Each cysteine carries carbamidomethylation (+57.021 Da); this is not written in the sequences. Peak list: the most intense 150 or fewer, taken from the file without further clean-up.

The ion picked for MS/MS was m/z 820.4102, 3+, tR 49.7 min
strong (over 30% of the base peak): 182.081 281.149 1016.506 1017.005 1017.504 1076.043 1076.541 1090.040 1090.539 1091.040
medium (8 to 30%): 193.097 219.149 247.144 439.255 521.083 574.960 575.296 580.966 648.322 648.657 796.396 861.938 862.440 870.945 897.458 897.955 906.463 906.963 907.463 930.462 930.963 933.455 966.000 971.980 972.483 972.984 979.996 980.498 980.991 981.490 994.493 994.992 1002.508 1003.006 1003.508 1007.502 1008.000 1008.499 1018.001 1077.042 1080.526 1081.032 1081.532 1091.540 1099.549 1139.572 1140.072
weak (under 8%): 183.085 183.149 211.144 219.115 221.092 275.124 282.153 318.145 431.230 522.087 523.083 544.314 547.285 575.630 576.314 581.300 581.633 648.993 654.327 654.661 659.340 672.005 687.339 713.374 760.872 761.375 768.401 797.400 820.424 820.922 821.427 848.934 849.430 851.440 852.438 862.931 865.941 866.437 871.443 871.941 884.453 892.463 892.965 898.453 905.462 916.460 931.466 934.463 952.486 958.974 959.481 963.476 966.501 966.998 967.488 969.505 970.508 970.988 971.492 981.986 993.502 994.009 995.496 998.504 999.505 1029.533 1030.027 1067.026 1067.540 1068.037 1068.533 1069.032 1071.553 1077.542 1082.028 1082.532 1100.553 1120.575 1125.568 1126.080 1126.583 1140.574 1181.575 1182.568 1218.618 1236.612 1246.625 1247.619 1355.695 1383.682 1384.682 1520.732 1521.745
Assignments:
y1 +Y 182.081
y2 +V 281.149
b2 +GY 221.092
b3 +P 318.145
b4 +L 431.230
b5 +L 544.314
b6 +D 659.340
b7 +H 796.396
b8 +H 933.455
b9 +F 1080.526
b10 +T 1181.575
b16++ 865.941
b17++ +E 930.462
b19++ +TA 1016.506
b20++ +F 1090.040
b21++ +V 1139.572
b18-H2O++ 971.980
a2 193.097
a7 768.401
a8 905.462
PL-CO internal 183.149
PL internal 211.144
FV-CO internal 219.149
FV internal 247.144
HH internal 275.124
PLLD internal 439.255
PLLDH internal 576.314
PLLDHH internal 713.374
y1 isotope 183.085
y2 isotope 282.153
b7 isotope 797.400
b16++ isotope 866.437
b17++ isotope 930.963
b17++ 2nd isotope 931.466
b8 isotope 934.463
b18-H2O++ isotope 972.483
b18-H2O++ 2nd isotope 972.984
b19++ isotope 1017.005
b19++ 2nd isotope 1017.504
b19++ 3rd isotope 1018.001
b20++ isotope 1090.539
b20++ 2nd isotope 1091.040
b20++ 3rd isotope 1091.540
b21++ isotope 1140.072
b21++ 2nd isotope 1140.574
First choice: GYPLLDHHFTPRPGAAETAFVY, 0.99
Modified residues: none
Molecular formula: C116H163N29O31
Calculated monoisotopic mass: 2458.2070 Da
Precursor mass error: +0.7 ppm
Source protein: Soluble lytic murein transglycosylase SdpA (sdpA, A0A0H3C7P1)
Protein's organism: Caulobacter vibrioides
Observed mass: 2458.209 Da
Cleavage: one end was not made by the enzyme
Order not shown by the fragments: G1-Y2, P11-A16, T18-A19

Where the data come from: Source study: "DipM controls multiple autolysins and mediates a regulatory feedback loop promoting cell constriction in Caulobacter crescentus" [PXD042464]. The sample analysed here came from Caulobacter vibrioides. Sample conditions: strain: NA1000 derivative; material: cells; extract: anti-FLAG co-immunoprecipitation after formaldehyde crosslinking. The enzyme used for digestion was trypsin. Mass spectrometer Q Exactive Plus, fragmentation HCD.